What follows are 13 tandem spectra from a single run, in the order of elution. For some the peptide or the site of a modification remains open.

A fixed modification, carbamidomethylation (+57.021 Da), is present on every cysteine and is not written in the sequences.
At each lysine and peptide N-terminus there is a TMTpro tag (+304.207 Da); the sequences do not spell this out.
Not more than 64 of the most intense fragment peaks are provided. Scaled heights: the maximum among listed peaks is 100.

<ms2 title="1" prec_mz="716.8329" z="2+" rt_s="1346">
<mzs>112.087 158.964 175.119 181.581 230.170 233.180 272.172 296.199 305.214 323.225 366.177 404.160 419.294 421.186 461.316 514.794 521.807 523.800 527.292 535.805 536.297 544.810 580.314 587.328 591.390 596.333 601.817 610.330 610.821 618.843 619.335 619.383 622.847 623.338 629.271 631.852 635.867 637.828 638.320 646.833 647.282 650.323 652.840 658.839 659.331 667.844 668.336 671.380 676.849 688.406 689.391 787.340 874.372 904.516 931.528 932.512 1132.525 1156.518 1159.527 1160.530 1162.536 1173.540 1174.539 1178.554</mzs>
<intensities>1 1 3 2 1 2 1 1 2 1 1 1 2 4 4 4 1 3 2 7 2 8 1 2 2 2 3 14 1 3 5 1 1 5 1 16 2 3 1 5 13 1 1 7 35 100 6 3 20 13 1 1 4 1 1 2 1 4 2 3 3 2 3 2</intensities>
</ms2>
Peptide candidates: {"RSAS(+79.97)PERMD": "99%"}
Precursor error: +0.7 ppm
Intensity explained: 44%
Bond coverage: 4 of 8
Stretches of unproven order: S2-A3, P5-E6, R7-D9
Ion assignments: parent-H3PO4^2+ 667.84, b4-H3PO4 688.41, y5 647.28, b7-H3PO4^2+ 535.81, y3 421.19, y8-H3PO4 874.37, b1 461.32, whole tag 305.21, a3 591.39, y5-H2O 629.27, y7-H3PO4 787.34, y3-NH3 404.16, b3 619.38, imm R-NH3 112.09

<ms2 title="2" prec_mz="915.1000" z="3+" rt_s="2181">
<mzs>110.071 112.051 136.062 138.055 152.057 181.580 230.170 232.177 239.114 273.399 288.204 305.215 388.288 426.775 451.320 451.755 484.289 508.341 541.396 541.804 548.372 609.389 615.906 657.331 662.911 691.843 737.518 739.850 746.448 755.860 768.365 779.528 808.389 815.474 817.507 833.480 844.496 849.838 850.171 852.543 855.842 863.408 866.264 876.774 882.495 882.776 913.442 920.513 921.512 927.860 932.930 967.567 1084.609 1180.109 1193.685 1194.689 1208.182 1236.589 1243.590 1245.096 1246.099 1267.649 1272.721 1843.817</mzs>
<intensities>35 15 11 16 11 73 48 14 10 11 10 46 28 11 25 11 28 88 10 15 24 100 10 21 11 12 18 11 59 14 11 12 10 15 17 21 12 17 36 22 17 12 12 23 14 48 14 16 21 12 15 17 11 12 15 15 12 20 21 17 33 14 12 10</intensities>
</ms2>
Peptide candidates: {"KDDDS(+79.97)DDESQSSHTGK": "90%"}
Precursor error: -0.8 ppm
Intensity explained: 40%
Bond coverage: 10 of 15
Stretches of unproven order: S5-Q10
Ion assignments: y3 609.39, y2 508.34, y4 746.45, whole tag 305.22, imm H 110.07, b3^2+ 484.29, y1 451.32, b2 852.54, y5 833.48, b1 737.52, b3 967.57, y6 920.51, y5-H2O 815.47, b4^2+ 541.80, b8-H3PO4^2+ 755.86, b10-H3PO4^2+ 863.41, b2^2+ 426.78, y6-H2O^2+ 451.76

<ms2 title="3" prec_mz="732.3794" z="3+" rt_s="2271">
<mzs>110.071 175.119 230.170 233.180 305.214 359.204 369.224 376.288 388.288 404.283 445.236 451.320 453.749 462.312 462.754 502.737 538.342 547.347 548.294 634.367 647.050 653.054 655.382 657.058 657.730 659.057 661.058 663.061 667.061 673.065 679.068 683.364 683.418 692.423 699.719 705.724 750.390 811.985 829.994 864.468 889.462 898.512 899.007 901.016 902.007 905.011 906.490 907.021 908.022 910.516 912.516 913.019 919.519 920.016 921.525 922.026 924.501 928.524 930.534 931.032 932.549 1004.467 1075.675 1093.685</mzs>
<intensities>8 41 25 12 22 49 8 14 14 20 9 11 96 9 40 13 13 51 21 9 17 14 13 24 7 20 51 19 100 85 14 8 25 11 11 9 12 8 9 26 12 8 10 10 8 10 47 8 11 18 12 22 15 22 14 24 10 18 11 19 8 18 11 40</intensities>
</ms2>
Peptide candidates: {"VKSST(+79.97)PPRQS(+79.97)PSR": "85%"}
Precursor error: +0.3 ppm
Intensity explained: 32%
Bond coverage: 5 of 12
Stretches of unproven order: K2-S3, S4-T5, P6-S10, P11-S12
Ion assignments: y8-H3PO4^2+ 453.75, b5-H3PO4^2+ 547.35, y3 359.20, y8-H3PO4 906.49, y1 175.12, b5-H3PO4 1093.69, whole tag 305.21, b1 404.28, y8 1004.47, a1 376.29, y8^2+ 502.74, parent-H3PO4^3+ 699.72, b3^2+ 462.31

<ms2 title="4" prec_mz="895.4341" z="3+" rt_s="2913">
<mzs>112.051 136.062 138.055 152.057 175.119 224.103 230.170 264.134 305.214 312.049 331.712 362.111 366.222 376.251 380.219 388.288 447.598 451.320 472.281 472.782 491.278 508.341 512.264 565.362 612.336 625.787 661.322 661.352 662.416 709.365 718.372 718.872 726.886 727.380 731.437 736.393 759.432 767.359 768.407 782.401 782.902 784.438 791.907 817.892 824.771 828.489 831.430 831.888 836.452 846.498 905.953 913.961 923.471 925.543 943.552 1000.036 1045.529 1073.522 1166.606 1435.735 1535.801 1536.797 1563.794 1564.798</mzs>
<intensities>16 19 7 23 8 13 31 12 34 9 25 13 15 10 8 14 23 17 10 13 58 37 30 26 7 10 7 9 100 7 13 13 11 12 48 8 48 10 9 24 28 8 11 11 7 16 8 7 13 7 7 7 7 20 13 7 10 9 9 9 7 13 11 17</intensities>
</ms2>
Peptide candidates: {"ADHRSS(+79.97)PNVANQPPS(+79.97)PGGK": "70%", "ADHRS(+79.97)SPNVANQPPS(+79.97)PGGK": "30%"}
The peaks do not settle the modification site.
Ion assignments for the first candidate: y4 662.42, b2 491.28, y5-H3PO4 731.44, y2 508.34, whole tag 305.21, y7^2+ 512.26, b12-H3PO4^2+ iso1 782.90, y3 565.36, y4^2+ 331.71, b12-H3PO4^2+ 782.40, y7-H3PO4 925.54, b12-H3PO4 iso1 1564.80, y1 451.32, y6-H3PO4 828.49, y5-H3PO4^2+ 366.22, y11^2+ iso1 718.87, PPS(+79.97) internal 362.11, y11^2+ 718.37, b12-H3PO4 1563.79, b1 376.25, b11^2+ 767.36, y11 1435.74, b10-H3PO4^2+ 661.35, b4 784.44, y11-H2O^2+ 709.37

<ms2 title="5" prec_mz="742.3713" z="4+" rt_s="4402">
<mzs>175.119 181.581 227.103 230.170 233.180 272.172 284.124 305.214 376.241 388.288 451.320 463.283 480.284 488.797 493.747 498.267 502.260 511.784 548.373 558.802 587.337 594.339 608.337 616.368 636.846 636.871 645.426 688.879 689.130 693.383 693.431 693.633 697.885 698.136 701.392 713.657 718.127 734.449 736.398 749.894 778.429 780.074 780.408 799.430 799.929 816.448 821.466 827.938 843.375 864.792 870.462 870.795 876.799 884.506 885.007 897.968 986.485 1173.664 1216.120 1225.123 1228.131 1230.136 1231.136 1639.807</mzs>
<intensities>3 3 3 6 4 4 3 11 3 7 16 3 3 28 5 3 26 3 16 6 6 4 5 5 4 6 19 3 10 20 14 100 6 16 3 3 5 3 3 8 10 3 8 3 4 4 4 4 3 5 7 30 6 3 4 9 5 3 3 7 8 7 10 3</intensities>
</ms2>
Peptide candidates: {"SAAS(+79.97)REDLVGPEVGAS(+79.97)PQSGRK": "85%", "S(+79.97)AASREDLVGPEVGAS(+79.97)PQSGRK": "10%"}
The peaks do not settle the modification site.
Precursor error: +0.1 ppm
Intensity explained: 30%
Bond coverage: 4 of 21
Stretches of unproven order: S1-A2, A3-S16, P17-Q18, S19-R21
Ion assignments for the first candidate: y6^2+ 488.80, b7-H3PO4^2+ 502.26, y1 451.32, whole tag 305.21, y13-H3PO4^2+ 778.43, b12-H3PO4^2+ 749.89, y10-H3PO4^2+ 636.87, b8-H3PO4^2+ 558.80, y9-H3PO4^2+ 587.34, b9-H3PO4^2+ 608.34, y15-H3PO4^2+ iso1 885.01, b10-H3PO4^2+ 636.85, b14-H3PO4^2+ 827.94, b13-H3PO4^2+ iso1 799.93, b13-H3PO4^2+ 799.43, y9-H3PO4 1173.66, y4^2+ 376.24, y6-NH3^2+ 480.28, GPE internal 284.12, y4-NH3 734.45, b2 463.28, y15-H3PO4^2+ 884.51, y11-H3PO4^2+ 701.39

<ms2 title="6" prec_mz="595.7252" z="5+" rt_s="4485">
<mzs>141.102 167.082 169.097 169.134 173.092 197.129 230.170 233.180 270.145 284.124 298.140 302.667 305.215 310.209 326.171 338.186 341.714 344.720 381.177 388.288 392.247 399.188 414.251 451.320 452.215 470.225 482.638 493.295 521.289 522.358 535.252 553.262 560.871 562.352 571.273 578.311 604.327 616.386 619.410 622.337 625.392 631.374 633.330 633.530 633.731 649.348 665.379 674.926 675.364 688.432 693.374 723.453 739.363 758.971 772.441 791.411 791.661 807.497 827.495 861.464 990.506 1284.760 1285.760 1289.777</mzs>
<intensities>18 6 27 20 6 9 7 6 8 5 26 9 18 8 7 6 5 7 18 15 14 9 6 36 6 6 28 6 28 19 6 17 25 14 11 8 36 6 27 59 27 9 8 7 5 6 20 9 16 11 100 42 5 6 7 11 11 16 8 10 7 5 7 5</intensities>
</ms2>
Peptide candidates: {"SETAPAETATPAPVEKS(+79.97)PAK": "99%"}
Precursor error: +0.5 ppm
Intensity explained: 75%
Bond coverage: 10 of 19
Stretches of unproven order: P5-A6, T8-A12, P13-S17
Ion assignments: b4 693.37, b3 622.34, y8-H3PO4^2+ 723.45, y1 451.32, b3-H2O 604.33, b2 521.29, y6-H3PO4^2+ 625.39, AP internal 169.10, y3 619.41, PAE internal 298.14, y5-H3PO4^2+ 560.87, y6-H2O^2+ 665.38, PV-CO internal 169.13, y2 522.36, whole tag 305.22, AP-CO internal 141.10, b4-H2O 675.36, y10-H3PO4^2+ 807.50, EK internal 562.35, b1 392.25, y4-H3PO4 688.43, PAETAT internal 571.27, b6 861.46, PV internal 197.13, y7-H3PO4^2+ 674.93, ETAP internal 399.19, y3^2+ 310.21, TAP internal 270.15, PVE internal 326.17, y8^2+ 772.44, y4-H3PO4^2+ 344.72, b7 990.51, TA internal 173.09, PAETA internal 470.23, y9-H3PO4^2+ 758.97, a2 493.30

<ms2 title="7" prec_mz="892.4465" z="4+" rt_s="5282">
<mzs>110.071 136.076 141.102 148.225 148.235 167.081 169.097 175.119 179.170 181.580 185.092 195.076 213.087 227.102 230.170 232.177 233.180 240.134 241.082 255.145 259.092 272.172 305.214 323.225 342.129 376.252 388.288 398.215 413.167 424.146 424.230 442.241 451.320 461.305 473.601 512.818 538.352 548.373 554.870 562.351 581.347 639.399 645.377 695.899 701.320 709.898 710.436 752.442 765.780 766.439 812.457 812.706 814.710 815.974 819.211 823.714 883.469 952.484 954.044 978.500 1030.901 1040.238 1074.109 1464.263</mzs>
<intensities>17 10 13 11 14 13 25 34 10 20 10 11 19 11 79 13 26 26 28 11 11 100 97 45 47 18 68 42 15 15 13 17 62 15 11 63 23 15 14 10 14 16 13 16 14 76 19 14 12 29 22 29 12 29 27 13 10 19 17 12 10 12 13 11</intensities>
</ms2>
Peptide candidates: {"AVSAS(+79.97)PVISATSSGAGVPGGLFRAEPLYST(+79.97)PR": "30%", "AVSAS(+79.97)PVISATSSGAGVPGGLFRAEPLYS(+79.97)TPR": "10%", "AVSAS(+79.97)PVISATSSGAGVPGGLFRAEPLY(+79.97)STPR": "5%"}
The peaks do not settle the modification site.
Ion assignments for the first candidate: y2 272.17, whole tag 305.21, y1 175.12, b1 376.25, y4-H3PO4 442.24, b7-H2O 978.50, y2-NH3 255.15, imm Y 136.08, b3 562.35

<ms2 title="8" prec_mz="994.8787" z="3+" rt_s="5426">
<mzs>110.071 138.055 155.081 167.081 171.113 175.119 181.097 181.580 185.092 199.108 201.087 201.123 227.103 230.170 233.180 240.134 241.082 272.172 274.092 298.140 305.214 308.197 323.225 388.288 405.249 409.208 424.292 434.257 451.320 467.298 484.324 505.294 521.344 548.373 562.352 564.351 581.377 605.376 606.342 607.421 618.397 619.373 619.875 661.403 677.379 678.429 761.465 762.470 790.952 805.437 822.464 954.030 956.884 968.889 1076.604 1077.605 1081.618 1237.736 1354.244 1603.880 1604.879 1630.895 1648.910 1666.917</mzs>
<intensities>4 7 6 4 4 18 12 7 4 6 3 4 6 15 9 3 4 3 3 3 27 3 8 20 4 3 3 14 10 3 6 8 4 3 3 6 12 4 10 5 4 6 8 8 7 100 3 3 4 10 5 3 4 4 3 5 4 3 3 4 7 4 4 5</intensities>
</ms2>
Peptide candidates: {"EATAQKPTGSVGSTVTT(+79.97)PPPLVR": "65%", "EATAQKPTGSVGS(+79.97)TVTTPPPLVR": "10%", "EATAQKPTGSVGST(+79.97)VTTPPPLVR": "5%", "EATAQKPTGSVGSTVT(+79.97)TPPPLVR": "5%"}
The peaks do not settle the modification site.
Ion assignments for the first candidate: y6 678.43, whole tag 305.21, y1 175.12, b1 434.26, PT-H2O internal 181.10, y5 581.38, b3 606.34, b5 805.44, y6-NH3 661.40, b2 505.29, b6^2+ iso1 619.88, b4 677.38, b6^2+ 619.37, y5-NH3 564.35, y4 484.32, PT internal 199.11, TV internal 201.12, PT-CO internal 171.11, PPPL internal 405.25, b6 1237.74, y4-NH3 467.30, y7-H3PO4 761.47, PPL internal 308.20, b14-NH3^2+ 954.03

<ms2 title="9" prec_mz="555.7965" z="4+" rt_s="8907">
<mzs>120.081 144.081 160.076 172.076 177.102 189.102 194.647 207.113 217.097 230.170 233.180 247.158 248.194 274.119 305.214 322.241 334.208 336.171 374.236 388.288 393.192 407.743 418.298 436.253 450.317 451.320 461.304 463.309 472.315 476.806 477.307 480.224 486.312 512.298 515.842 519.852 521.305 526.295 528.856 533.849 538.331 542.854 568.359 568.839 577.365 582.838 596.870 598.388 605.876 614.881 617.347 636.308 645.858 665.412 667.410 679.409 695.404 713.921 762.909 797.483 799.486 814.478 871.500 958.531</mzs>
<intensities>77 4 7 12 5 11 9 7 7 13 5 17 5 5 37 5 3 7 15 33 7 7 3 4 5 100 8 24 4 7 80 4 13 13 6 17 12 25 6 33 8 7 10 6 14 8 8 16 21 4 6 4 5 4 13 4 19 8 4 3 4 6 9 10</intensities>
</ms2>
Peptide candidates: {"S(+79.97)FKLSGFS(+79.97)FK": "99%"}
Precursor error: -2.0 ppm
Intensity explained: 57%
Bond coverage: 4 of 9
Stretches of unproven order: S1-K3, S5-S8
Ion assignments: y1 451.32, b3-H3PO4^2+ 477.31, imm F 120.08, whole tag 305.21, b4-H3PO4^2+ 533.85, b3^2+ 526.30, b6-H3PO4^2+ 605.88, y2 598.39, b5-H3PO4^2+ 577.37, y3-H3PO4 667.41, b2-H3PO4 521.31, y6-H3PO4 958.53, y5-H3PO4 871.50, b4^2+ 582.84, y4-H3PO4^2+ 407.74, b5-H2O^2+ 617.35, y4-H3PO4 814.48, b6-H2O^2+ 645.86, b8-H3PO4^2+ 762.91, b7-H3PO4^2+ 679.41, y5-H3PO4^2+ 436.25, y3-H3PO4^2+ 334.21

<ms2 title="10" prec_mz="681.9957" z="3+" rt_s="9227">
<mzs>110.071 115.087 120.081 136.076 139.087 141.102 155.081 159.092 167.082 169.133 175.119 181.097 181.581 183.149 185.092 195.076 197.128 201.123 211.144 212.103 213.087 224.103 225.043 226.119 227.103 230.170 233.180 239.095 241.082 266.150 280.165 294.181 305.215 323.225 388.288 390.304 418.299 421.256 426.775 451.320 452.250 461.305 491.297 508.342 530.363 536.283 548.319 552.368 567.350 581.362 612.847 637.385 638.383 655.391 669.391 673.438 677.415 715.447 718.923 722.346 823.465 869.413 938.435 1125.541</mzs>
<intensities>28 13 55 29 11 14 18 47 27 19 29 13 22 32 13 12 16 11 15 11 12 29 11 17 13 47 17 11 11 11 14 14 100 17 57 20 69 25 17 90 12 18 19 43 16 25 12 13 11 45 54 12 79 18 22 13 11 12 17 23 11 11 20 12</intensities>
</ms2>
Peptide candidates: {"LYGPSSVS(+79.97)FADDFVR": "70%", "LYGPS(+79.97)SVSFADDFVR": "15%", "LYGPSS(+79.97)VSFADDFVR": "15%"}
The peaks do not settle the modification site.
Ion assignments for the first candidate: whole tag 305.22, b3 638.38, b1 418.30, imm F 120.08, b2 581.36, imm Y 136.08, y1 175.12, y3 421.26, y4 536.28, y6 722.35, y8-H3PO4 938.44, a1 390.30, y7 869.41

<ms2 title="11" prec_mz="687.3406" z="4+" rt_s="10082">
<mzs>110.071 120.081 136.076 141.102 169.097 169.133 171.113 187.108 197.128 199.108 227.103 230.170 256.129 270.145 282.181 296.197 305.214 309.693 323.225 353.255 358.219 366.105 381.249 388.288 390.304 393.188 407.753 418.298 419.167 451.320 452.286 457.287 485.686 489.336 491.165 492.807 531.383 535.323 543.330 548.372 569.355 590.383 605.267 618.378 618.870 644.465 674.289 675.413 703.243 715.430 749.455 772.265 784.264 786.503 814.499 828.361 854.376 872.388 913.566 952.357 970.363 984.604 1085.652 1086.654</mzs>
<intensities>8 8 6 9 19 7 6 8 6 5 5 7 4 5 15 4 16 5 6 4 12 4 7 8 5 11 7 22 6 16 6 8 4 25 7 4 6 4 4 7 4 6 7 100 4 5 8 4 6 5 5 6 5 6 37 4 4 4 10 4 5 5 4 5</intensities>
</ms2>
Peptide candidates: {"LAEPVVATPALVAAAPTS(+79.97)PDHS(+79.97)PA": "95%"}
Precursor error: -0.7 ppm
Intensity explained: 69%
Bond coverage: 11 of 23
Stretches of unproven order: P9-S18, P19-D20, H21-S22, P23-A24
Ion assignments: b3 618.38, b5 814.50, b2 489.34, b1 418.30, y2-H2O 169.10, whole tag 305.21, PAL internal 282.18, y4-H3PO4 393.19, b6 913.57, y2 187.11, imm H 110.07, PALV internal 381.25, y6-H3PO4 605.27, y4 491.17, PV-CO internal 169.13, a3 590.38, y6 703.24, PV internal 197.13, PALVA internal 452.29, VA internal 171.11, y7-H3PO4 772.27, a5 786.50, b4 715.43, TP internal 199.11, y9-H3PO4 970.36, EP internal 227.10, ATP internal 270.15, a1 390.30, b8 iso1 1086.65, b7 984.60, y3-H3PO4 256.13, y9-H3PO4^2+ 485.69, b8 1085.65, PVV internal 296.20, PTS(+79.97) internal 366.11

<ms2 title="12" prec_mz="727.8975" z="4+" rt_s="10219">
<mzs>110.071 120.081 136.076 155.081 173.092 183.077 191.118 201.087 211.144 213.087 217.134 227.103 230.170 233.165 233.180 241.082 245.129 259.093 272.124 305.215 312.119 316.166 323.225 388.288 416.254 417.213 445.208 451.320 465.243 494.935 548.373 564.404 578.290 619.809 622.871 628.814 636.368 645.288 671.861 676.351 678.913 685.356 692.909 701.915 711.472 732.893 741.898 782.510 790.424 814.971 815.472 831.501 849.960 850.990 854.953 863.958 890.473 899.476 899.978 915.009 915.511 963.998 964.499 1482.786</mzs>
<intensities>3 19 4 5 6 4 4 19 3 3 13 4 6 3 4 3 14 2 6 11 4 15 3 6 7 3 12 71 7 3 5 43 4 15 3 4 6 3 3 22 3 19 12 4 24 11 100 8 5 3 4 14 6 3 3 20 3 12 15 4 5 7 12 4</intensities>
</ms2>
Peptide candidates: {"SLSRT(+79.97)PETLLPFAEAEAFLK": "55%", "SLS(+79.97)RTPETLLPFAEAEAFLK": "25%", "S(+79.97)LSRTPETLLPFAEAEAFLK": "20%"}
The peaks do not settle the modification site.
Ion assignments for the first candidate: b10^2+ 741.90, y1 451.32, y2 564.40, y3 711.47, b9-H2O^2+ 676.35, b12^2+ 863.96, AE internal 201.09, imm F 120.08, b9^2+ 685.36, b13^2+ iso1 899.98, PFA internal 316.17, b8-H2O^2+ 619.81, b5-H3PO4 831.50, PF internal 245.13, PF-CO internal 217.13, b13^2+ 899.48, b14^2+ iso1 964.50, PFAE internal 445.21, b10-H3PO4^2+ 692.91, whole tag 305.22, b10-H2O^2+ 732.89, y4 782.51, b5^2+ 465.24, b14^2+ 964.00, b5-H3PO4^2+ 416.25, AEA internal 272.12, AE-CO internal 173.09, b9-H3PO4^2+ 636.37, b11^2+ 790.42, b14-H3PO4^2+ iso1 915.51, b8^2+ 628.81, AE-H2O internal 183.08, b10 1482.79, b7^2+ 578.29, PE internal 227.10, b12-H3PO4^2+ iso1 815.47, b14-H3PO4^2+ 915.01, b13-H2O^2+ 890.47, b12-H3PO4^2+ 814.97, PFAEAE internal 645.29, LP internal 211.14, b12-H2O^2+ 854.95

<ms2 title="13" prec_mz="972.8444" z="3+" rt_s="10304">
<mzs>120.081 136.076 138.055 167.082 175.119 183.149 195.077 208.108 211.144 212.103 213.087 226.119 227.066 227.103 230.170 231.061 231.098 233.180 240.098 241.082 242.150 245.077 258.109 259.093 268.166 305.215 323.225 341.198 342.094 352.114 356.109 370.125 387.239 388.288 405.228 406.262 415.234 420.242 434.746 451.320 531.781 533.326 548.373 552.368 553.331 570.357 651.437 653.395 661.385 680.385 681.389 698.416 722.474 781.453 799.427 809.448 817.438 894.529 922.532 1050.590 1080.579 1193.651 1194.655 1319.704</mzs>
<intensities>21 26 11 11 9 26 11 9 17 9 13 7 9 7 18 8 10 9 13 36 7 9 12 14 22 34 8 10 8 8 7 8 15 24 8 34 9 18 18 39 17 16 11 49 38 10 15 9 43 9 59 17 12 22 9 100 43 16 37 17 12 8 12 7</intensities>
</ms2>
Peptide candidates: {"DLQSS(+79.97)PPSLPLGFLGEGDAVTK": "80%", "DLQS(+79.97)SPPSLPLGFLGEGDAVTK": "15%"}
The peaks do not settle the modification site.
Ion assignments for the first candidate: y2 552.37, b3 661.39, b5-H3PO4 817.44, y1 451.32, whole tag 305.22, PLG internal 268.17, imm F 120.08, b1 420.24, b2 533.33, y6 894.53, y3 651.44, y4 722.47, y8 1080.58, PLGF internal 415.23

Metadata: Taxon: Homo sapiens. Enzyme: trypsin. Fragmentation was carried out by HCD, with Orbitrap Fusion Lumos as the instrument.